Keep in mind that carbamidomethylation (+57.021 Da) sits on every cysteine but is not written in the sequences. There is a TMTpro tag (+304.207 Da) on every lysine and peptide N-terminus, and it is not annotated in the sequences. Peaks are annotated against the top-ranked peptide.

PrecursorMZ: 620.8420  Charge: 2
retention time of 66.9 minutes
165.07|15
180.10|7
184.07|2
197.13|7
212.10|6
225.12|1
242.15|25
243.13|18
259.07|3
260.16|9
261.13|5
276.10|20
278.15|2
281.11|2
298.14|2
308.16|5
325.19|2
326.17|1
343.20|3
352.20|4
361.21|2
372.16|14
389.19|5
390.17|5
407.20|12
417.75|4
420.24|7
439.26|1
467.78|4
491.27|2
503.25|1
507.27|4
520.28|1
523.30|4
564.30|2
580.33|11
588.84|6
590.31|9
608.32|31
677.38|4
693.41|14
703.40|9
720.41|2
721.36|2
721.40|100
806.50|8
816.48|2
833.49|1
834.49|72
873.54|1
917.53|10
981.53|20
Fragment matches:
260.16  y2
407.20  y3
520.28  y4
420.24  b1
507.27  b2
608.32  b3
721.40  b4
834.49  b5
981.53  b6
242.15  y2-H2O
243.13  y2-NH3
343.20  y3-CH4SO
389.19  y3-H2O
390.17  y3-NH3
503.25  y4-NH3
590.31  b3-H2O
703.40  b4-H2O
816.48  b5-H2O
917.53  b6-CH4SO
580.33  a3
693.41  a4
806.50  a5
588.84  precursor-CH4SO(2+)
261.13  int IM[Oxidation]
276.10  int M[Oxidation]Q
Assignment: DSTLIM[Oxidation]QL
Assignment confidence: 0.99
PTMs: oxidation on M6
Formula: C47[13C]7H94N10[15N]2O18S
Theoretical neutral mass: 1239.6705 Da
Matched intensity: 80%
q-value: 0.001
Measured neutral mass: 1239.669 Da
Specificity: one end was not made by the enzyme
Order not fixed by the main ion series: Q7-L8

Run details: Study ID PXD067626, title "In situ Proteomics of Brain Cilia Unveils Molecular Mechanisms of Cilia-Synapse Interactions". The sample is from Mus musculus. Sample details: extract: streptavidin-enriched biotinylated proteins; fraction: fraction 4. Proteins were subjected to digestion with trypsin. Fragmentation was carried out by HCD.